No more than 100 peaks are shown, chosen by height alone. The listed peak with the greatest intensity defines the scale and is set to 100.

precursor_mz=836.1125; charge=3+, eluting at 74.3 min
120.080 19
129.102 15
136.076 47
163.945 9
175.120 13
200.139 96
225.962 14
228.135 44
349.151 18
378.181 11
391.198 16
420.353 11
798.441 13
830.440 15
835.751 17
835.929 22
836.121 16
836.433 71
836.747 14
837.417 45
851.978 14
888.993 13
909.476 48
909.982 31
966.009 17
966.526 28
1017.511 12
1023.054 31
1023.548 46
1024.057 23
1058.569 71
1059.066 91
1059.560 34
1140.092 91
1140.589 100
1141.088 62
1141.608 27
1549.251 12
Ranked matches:
  NLYANIDILRPYFDVEPAQVR [90%]
Formula: C115H176N30O33
Precursor mass error: +5.6 ppm
Matched intensity: 75%
Backbone bonds with an ion: 9 of 20
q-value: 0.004
Taxon: Scophthalmus maximus
Interpreted peaks: 120.080 is F immonium; 136.076 is Y immonium; 175.120 is y1; 200.139 is a2; 228.135 is b2; 349.151 is internal YAN; 391.198 is b3; 798.441 is y7; 830.440 is parent-NH3+++; 851.978 is y14++; 909.476 is y15++; 909.982 is y15++ M+1; 966.009 is y16++; 1017.511 is b17++; 1023.054 is y17++; 1023.548 is y17++ M+1; 1024.057 is y17++ M+2; 1058.569 is y18++; 1059.066 is y18++ M+1; 1059.560 is y18++ M+2; 1140.092 is y19++; 1140.589 is y19++ M+1; 1141.088 is y19++ M+2

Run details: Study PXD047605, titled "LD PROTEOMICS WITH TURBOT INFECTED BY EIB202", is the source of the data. Biological source: Scophthalmus maximus. Proteins were subjected to digestion with trypsin. Fragmentation by HCD; spectra measured on Q Exactive HF.